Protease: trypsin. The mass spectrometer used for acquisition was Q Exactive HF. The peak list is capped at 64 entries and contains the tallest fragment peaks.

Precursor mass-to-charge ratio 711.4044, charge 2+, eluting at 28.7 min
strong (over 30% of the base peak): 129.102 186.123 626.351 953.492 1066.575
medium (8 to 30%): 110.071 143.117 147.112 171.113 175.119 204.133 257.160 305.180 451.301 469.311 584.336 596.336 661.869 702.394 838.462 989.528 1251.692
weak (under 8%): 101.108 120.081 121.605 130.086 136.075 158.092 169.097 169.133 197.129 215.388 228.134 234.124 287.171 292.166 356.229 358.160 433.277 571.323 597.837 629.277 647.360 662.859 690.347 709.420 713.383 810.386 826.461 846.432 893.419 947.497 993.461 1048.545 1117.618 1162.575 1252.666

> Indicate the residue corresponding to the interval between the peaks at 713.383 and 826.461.
Gap of 113.078 observed, consistent with residue mass 113.084 for leucine or isoleucine (L/I).

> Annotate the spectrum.
  101.108 immonium K
  129.102 y1-H2O
  130.086 y1-NH3
  136.075 immonium Y
  143.117 a2
  147.112 y1
  171.113 b2
  186.123 y2-H2O
  204.133 y2
  228.134 b3
  257.160 int(AGK)
  287.171 y3-H2O
  292.166 int(YK)
  305.180 y3
  356.229 b4
  358.160 int(LDE)
  433.277 y4
  451.301 b5-H2O
  469.311 b5
  584.336 b6
  596.336 y5
  597.837 y10(2+)
  626.351 y11(2+)
  661.869 y12(2+)
  702.394 precursor-H2O(2+)
  709.420 y6
  713.383 b7
  826.461 b8
  838.462 y7
  953.492 y8
  989.528 b9
  1066.575 y9
  1117.618 b10
  1251.692 y11

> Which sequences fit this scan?
VAGKLDEIYKTGK
Conf.: 0.99
Lower-ranked matches: none close

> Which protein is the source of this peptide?
RRM domain-containing protein (A0A7M7QAP7), residues 114 to 126; number of other genes with the same peptide: 25.

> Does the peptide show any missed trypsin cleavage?
The peptide has 2, after K4 and K10.

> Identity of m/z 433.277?
The peak at m/z 433.277 belongs to y4, i.e. the last 4 residues (KTGK), charge 1+.